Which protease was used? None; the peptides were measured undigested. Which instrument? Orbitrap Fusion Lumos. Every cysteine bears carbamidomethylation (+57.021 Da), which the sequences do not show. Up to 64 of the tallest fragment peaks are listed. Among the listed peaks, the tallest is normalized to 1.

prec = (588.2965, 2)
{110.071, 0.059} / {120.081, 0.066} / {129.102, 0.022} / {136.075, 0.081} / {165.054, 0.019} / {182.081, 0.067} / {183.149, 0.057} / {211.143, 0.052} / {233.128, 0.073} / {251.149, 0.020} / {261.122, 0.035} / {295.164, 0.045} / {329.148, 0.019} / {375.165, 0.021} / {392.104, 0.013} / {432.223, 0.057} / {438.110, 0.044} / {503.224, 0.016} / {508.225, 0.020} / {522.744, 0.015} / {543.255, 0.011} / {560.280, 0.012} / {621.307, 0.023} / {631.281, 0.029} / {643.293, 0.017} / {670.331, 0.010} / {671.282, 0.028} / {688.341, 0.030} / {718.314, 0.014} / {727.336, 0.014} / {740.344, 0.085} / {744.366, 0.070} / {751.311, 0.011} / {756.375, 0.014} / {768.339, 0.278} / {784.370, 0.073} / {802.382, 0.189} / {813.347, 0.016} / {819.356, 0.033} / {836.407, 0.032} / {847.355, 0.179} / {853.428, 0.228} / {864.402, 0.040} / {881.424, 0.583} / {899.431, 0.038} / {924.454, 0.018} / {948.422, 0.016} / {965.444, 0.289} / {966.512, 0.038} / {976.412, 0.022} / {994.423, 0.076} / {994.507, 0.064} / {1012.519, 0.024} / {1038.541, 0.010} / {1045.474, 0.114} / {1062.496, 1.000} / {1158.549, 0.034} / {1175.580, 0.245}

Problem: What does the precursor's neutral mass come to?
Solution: Computed: 1174.578 Da. Method: (m/z − 1.00728) × 2.

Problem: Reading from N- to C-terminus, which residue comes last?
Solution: Y = tyrosine.

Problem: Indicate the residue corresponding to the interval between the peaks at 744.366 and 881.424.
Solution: The difference is 137.058, which corresponds to histidine (H), residue mass 137.059.

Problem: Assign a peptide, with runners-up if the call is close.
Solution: LPYNQQHLY (0.99)

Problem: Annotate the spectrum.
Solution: 110.071 immonium H; 136.075 immonium Y; 182.081 y1; 183.149 a2; 211.143 b2; 233.128 int. PY-CO; 251.149 int. HL; 261.122 int. PY; 295.164 y2; 375.165 int. PYN; 432.223 y3; 503.224 int. PYNQ; 508.225 int. NQQH; 543.255 y4-NH3; 560.280 y4; 631.281 int. PYNQQ; 688.341 y5; 727.336 b6-NH3; 744.366 b6; 768.339 int. PYNQQH; 802.382 y6; 853.428 a7; 864.402 b7-NH3; 881.424 b7; 948.422 y7-NH3; 965.444 y7; 966.512 a8; 994.507 b8; 1045.474 y8-NH3; 1062.496 y8; 1175.580 prec